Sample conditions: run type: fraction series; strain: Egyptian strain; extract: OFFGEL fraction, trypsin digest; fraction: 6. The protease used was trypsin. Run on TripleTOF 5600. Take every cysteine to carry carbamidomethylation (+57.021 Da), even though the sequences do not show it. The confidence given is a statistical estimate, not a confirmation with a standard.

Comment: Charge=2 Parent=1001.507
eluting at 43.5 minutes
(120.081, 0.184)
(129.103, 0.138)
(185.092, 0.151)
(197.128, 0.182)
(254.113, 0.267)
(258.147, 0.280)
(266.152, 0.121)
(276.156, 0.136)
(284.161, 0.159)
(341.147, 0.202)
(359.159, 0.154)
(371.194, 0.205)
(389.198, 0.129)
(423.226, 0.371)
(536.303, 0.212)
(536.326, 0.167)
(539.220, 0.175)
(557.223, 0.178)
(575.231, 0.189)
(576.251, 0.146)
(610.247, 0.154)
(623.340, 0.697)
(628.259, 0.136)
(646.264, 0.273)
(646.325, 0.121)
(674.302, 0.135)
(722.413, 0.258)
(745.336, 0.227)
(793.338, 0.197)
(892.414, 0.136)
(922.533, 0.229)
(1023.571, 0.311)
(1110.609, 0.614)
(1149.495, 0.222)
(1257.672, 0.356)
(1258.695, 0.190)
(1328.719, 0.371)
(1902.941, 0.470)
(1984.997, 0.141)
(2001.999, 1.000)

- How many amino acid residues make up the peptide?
  The peptide has 19 residues.

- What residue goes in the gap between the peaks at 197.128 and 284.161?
  Gap: 87.033 | Match: serine (S) | Residue mass: 87.032

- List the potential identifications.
  VPSSSSEAFSTSLVSLFEK
How sure: 99%
Alternative assignments: none close

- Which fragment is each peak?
  120.081 is F immonium, 129.103 is y1-H2O, 185.092 is PS internal, 197.128 is b2, 258.147 is y2-H2O, 266.152 is b3-H2O, 276.156 is y2, 284.161 is b3, 359.159 is PSSS internal, 371.194 is b4, 389.198 is STSL internal, 423.226 is y3, 536.303 is y4, 575.231 is PSSSSE internal, 623.340 is y5, 674.302 is b7, 722.413 is y6, 745.336 is b8, 892.414 is b9, 922.533 is y8, 1023.571 is y9, 1110.609 is y10, 1149.495 is b12-H2O, 1257.672 is y11, 1258.695 is y11 13C, 1328.719 is y12, 1902.941 is y18, 2001.999 is precursor

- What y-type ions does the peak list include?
  y2, y3, y4, y5, y6, y8, y9, y10, y11, y12 and y18.

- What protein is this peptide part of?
  Rab GDP dissociation inhibitor (MS3_05530, A0A095C5L0), residues 121 to 139; number of other genes with the same peptide: 1.

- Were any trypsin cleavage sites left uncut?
  Missed sites: 0.

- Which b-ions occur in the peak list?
  b2, b3, b4, b7, b8 and b9.